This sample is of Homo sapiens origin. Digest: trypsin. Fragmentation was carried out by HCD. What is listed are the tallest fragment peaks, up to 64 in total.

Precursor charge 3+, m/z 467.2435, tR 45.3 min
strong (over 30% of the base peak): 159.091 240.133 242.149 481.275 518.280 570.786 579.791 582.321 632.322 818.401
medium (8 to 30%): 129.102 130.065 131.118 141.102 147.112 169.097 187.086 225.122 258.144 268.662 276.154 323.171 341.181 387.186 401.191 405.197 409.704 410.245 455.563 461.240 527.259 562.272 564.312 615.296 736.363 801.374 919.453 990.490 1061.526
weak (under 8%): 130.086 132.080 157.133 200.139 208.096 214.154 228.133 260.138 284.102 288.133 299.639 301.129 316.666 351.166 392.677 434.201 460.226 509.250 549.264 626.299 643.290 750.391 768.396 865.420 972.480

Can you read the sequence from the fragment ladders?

The precursor m/z of 467.2435 at charge 3+ translates to a neutral mass of 1398.709 Da.

y ladder, read from the C-terminal end, beginning with water plus a proton (19.018):
y1 147.112: +128.094 = K
y2 276.154: +129.042 = E
y3 405.197: +129.043 = E
y4 518.280: +113.083 = L/I
y5 632.322: +114.042 = N
y6 818.401: +186.079 = W
y7 919.453: +101.052 = T
y8 990.490: +71.037 = A
y9 1061.526: +71.036 = A
The gap from the last y ion to the whole peptide (MH+) is 338.19, which corresponds to a gap, not read here

b ladder as read from the N-terminus, with a proton (1.007) as the base:
b2 242.149: +241.142 = a gap consistent with L/I + Q
b? 481.275: +239.126 = a gap, not read here
b? 582.321: +101.046 = T
b? 768.396: +186.075 = W

From b 242.149, y 1061.526 and the neutral mass: 97.05 = P

Sequence with mass gaps: [241.142 Da]PAATWNLEEK. Leu and Ile weigh the same, so both are written L.

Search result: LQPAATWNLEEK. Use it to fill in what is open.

LQ weighs 241.143, for the gap of 241.142.
Its calculated mass is 1398.714 Da, and the precursor gives 1398.709.

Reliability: near certain
Annotated peaks:
* 129.10 = y1-H2O
* 130.09 = y1-NH3
* 141.10 = int. PA-CO
* 147.11 = y1
* 159.09 = imm. W
* 169.10 = int. PA
* 200.14 = int. NL-CO
* 214.15 = a2
* 225.12 = b2-NH3
* 228.13 = int. NL
* 240.13 = int. PAA
* 242.15 = b2
* 258.14 = y2-H2O
* 260.14 = int. TW-CO
* 276.15 = y2
* 288.13 = int. TW
* 301.13 = int. WN
* 316.67 = y5 2+
* 341.18 = int. PAAT
* 387.19 = y3-H2O
* 401.19 = y6-NH3 2+
* 405.20 = y3
* 409.70 = y6 2+
* 460.23 = y7 2+
* 461.24 = parent-H2O 3+
* 481.28 = b5
* 518.28 = y4
* 527.26 = int. PAATW
* 564.31 = b6-H2O
* 570.79 = y10-H2O 2+
* 579.79 = y10 2+
* 582.32 = b6
* 615.30 = y5-NH3
* 632.32 = y5
* 750.39 = b7-H2O
* 768.40 = b7
* 801.37 = y6-NH3
* 818.40 = y6
* 865.42 = b8-NH3
* 919.45 = y7
* 972.48 = y8-H2O
* 990.49 = y8
* 1061.53 = y9